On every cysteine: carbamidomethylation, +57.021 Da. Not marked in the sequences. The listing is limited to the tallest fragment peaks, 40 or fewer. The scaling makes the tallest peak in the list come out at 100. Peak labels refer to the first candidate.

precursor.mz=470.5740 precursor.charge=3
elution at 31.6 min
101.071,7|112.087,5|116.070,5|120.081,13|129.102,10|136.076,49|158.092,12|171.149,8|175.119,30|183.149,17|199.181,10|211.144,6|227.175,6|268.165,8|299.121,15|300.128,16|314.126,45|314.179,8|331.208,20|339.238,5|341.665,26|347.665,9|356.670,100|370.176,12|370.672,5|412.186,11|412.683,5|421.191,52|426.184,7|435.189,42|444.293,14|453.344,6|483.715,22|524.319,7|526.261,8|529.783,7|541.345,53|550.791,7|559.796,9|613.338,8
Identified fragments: 175.119 (y1) | 331.208 (y3) | 444.293 (y4) | 541.345 (y5) | 559.796 (y10++) | 158.092 (y1-NH3) | 314.179 (y3-NH3) | 524.319 (y5-NH3) | 550.791 (y10-H2O++) | 101.071 (a2) | 268.165 (internal PIG) | 112.087 (imm. R-NH3) | 136.076 (imm. Y)
Potential peptides:
#1 GAYPLSIEPIGVR and a calcium ion in place of two protons (+37.947 Da), position not fixed by the fragments | 40%
Measured neutral mass: 1408.700 Da

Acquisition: The study's record names Mycobacterium tuberculosis and Homo sapiens. Proteins digested by filter-aided sample preparation (FASP) with trypsin; shotgun LC-MS/MS on an Ultimate 3000 nano-LC coupled to a Q Exactive mass spectrometer, data-dependent acquisition. Recorded for this sample: material: blood plasma; extract: FASP tryptic digest. The digesting enzyme was trypsin. Fragmentation: HCD; instrument: Q Exactive.